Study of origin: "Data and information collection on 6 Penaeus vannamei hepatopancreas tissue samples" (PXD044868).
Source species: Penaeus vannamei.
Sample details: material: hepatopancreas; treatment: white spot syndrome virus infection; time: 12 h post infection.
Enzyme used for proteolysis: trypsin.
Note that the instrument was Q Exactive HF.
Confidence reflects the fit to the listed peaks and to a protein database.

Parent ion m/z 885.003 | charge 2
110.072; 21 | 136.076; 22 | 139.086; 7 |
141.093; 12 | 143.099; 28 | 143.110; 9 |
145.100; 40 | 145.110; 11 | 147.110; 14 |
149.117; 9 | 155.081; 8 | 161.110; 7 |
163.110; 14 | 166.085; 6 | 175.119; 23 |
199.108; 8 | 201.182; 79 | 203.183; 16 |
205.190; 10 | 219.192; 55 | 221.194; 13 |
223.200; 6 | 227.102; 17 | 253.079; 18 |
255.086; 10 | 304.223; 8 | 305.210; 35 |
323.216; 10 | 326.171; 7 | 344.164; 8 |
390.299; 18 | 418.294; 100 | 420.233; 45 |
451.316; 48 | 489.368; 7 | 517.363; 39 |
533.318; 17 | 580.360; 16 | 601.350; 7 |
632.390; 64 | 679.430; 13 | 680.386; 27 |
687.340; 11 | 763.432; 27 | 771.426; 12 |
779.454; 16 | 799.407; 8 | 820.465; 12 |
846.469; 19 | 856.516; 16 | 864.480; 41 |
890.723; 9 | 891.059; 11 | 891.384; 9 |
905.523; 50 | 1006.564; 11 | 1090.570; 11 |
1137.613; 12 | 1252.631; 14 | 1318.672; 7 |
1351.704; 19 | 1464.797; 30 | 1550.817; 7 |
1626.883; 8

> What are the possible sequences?
1. (+304.21)-LVDMTPEVEK(+304.21) - near certain, 99%

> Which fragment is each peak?
305.21 is intact tag | 326.17 is PEV internal | 390.30 is a1 | 418.29 is b1 | 451.32 is y1 | 489.37 is a2 | 517.36 is b2 | 580.36 is y2 | 632.39 is b3 | 679.43 is y3 | 763.43 is b4 | 846.47 is b5-H2O | 864.48 is b5 | 905.52 is y5 | 1006.56 is y6 | 1090.57 is b7 | 1137.61 is y7 | 1252.63 is y8 | 1318.67 is b9 | 1351.70 is y9

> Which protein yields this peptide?
Uncharacterized protein (C7M84_014945, A0A423SS33), residues 68 to 77.

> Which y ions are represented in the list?
y1, y2, y3, y5, y6, y7, y8 and y9.

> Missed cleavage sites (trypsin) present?
No missed cleavages.

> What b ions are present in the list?
b1, b2, b3, b4, b5, b7 and b9.